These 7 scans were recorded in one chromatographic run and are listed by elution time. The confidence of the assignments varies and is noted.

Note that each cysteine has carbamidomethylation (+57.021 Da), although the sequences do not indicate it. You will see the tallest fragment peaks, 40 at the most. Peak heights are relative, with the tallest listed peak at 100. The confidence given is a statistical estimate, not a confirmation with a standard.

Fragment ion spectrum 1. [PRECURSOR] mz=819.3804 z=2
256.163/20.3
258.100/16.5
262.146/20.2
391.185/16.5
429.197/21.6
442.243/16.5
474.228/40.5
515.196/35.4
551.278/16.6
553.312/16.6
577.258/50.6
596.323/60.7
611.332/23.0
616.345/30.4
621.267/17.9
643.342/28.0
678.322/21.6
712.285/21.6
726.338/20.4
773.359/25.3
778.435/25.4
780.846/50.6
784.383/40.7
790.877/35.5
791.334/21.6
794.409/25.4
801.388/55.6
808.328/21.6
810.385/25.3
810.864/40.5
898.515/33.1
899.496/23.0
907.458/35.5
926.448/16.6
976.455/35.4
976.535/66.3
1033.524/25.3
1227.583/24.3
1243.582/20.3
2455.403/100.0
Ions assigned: no ion series assigned
Top candidate: unknown
Observed mass: 1636.746 Da

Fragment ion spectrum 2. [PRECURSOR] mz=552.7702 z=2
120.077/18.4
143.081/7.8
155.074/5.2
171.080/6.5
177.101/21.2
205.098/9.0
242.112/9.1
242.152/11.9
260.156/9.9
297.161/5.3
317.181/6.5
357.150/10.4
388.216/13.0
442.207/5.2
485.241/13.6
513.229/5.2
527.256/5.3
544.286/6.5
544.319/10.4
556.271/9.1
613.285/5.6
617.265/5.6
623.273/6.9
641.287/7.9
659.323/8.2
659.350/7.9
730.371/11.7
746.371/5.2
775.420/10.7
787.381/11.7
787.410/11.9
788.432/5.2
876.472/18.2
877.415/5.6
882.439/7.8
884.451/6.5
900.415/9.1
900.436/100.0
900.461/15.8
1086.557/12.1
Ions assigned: no ion series assigned
Top candidate: not identified
Observed mass: 1103.526 Da

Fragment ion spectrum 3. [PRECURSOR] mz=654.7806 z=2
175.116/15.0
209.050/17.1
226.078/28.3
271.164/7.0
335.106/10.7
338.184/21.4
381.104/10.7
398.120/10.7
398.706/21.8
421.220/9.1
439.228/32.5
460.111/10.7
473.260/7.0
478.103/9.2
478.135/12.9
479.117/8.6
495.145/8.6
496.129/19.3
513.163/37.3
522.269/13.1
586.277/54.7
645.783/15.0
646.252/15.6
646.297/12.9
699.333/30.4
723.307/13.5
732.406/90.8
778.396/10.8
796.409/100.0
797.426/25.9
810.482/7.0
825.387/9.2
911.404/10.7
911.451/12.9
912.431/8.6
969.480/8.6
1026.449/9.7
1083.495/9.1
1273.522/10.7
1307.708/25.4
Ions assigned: y1 +R 175.116 | y2 +Y 338.184 | y3 +T 439.228 | y4 +M[+15.9949] 586.277 | y6 +PL 796.409 | y6++ 398.706 | y8 +DD 1026.449 | y9 +G 1083.495 | b2 +[-17.0265]-QN 226.078 | b5 +GDD 513.163 | b7 +PL 723.307 | y3-H2O 421.220 | y4-CH4SO 522.269 | y6-CH4SO 732.406 | y6-H2O 778.396 | b4-NH3 381.104 | b5-H2O 495.145 | b5-NH3 496.129 | p-H2O++ 645.783
Top candidate: [-17.0265]-QNGDDPLM[+15.9949]TYR
Assignment confidence: 99%
Next best: none close
Molecular formula: C54H81N15O21S | Precursor mass error: +1.1 ppm | Observed mass: 1307.547 Da

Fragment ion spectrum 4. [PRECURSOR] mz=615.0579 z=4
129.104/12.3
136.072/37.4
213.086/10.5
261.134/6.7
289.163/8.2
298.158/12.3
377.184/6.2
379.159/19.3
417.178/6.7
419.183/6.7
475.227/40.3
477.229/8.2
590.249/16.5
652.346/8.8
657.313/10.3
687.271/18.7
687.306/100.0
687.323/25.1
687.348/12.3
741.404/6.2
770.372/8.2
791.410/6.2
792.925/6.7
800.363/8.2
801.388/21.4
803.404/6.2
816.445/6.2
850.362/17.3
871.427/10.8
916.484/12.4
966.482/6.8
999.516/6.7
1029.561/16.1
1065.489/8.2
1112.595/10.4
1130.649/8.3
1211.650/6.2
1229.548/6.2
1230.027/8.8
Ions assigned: y3 +GGR 289.163 | y5 +GE 475.227 | y6 +D 590.249 | y7 +P 687.306 | y8 +Y 850.362 | b8 916.484 | b9 +I 1029.561 | y8-NH3++ 417.178 | b10-H2O 1112.595 | b11-H2O 1211.650 | internal-PD 213.086 | internal-YSQ 379.159
Top candidate: LKPDTPYTITVYSQYPDGEGGR
Assignment confidence: 90%
Next best: none close
Molecular formula: C110H165N27O37 | Precursor mass error: +6.7 ppm | Observed mass: 2456.202 Da

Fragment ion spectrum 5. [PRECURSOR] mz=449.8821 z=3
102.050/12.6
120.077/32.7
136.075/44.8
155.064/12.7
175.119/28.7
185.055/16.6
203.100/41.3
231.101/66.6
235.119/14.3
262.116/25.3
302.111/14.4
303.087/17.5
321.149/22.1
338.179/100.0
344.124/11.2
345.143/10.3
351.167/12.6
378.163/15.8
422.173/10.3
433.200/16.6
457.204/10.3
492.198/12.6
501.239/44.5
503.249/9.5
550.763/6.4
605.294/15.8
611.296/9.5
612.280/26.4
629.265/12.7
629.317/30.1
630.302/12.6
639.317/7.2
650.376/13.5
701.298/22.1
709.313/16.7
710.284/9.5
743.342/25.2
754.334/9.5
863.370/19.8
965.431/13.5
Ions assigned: y1 +R 175.119 | y2 +Y 338.179 | y3 +Y 501.239 | y4 +Q 629.317 | y5 +N 743.342 | b2 +TE 231.101 | b3 +F 378.163 | b5 +NL 605.294 | y4-NH3 612.280 | y8-NH3++ 550.763 | a2 203.100 | internal-FN 262.116 | immonium Y 136.075
Top candidate: TEFNLNQYYR
Assignment confidence: 99%
Next best: none close
Molecular formula: C61H86N16O19 | Precursor mass error: -0.8 ppm | Observed mass: 1346.624 Da

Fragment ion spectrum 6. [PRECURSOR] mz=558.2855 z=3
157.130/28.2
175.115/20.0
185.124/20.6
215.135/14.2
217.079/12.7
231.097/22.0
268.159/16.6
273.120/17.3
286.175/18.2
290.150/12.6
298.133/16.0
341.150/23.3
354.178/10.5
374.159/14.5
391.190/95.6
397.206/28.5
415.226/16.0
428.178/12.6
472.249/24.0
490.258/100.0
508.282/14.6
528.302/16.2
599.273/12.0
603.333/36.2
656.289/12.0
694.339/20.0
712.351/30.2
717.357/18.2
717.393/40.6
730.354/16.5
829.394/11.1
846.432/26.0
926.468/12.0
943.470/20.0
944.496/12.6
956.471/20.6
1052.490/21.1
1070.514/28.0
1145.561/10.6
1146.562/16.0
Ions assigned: y1 +R 175.115 | y2 +D 290.150 | y3 +T 391.190 | y4 +V 490.258 | y6 +NL 717.393 | y7 +E 846.432 | y8 +P 943.470 | y8++ 472.249 | y10 +DS 1145.561 | y12++ +EI 694.339 | b3 +ALT 286.175 | b4 +E 415.226 | b5 +I 528.302 | b7 +DS 730.354 | b9 +PE 956.471 | b10 +N 1070.514 | y2-NH3 273.120 | y7-NH3 829.394 | y8-NH3 926.468 | b4-H2O 397.206 | b7-H2O 712.351 | b10-H2O 1052.490 | internal-TE 231.097 | internal-SPEN 428.178
Top candidate: ALTEIDSPENLVTDR
Assignment confidence: 99%
Next best: none close
Molecular formula: C70H117N19O28 | Precursor mass error: +1.9 ppm | Observed mass: 1671.835 Da

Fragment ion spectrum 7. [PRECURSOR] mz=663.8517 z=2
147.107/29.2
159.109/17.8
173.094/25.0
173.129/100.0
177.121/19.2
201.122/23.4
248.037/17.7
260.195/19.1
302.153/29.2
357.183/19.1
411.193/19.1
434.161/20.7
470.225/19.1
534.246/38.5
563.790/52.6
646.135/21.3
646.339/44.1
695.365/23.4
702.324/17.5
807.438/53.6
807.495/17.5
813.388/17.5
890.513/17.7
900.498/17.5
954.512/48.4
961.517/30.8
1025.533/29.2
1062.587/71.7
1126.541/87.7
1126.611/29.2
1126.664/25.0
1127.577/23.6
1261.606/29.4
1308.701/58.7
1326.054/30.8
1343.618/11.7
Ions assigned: no ion series assigned
Top candidate: no reliable match
Observed mass: 1325.689 Da

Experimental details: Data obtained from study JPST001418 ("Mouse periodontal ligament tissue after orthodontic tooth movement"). Source species: Mus musculus. Sample conditions: strain: C57BL/6J; material: periodontal ligament, distal side (tension); treatment: none (contralateral control molar); time: 14 days. Protease: trypsin. What were the spectra measured on? TripleTOF 5600.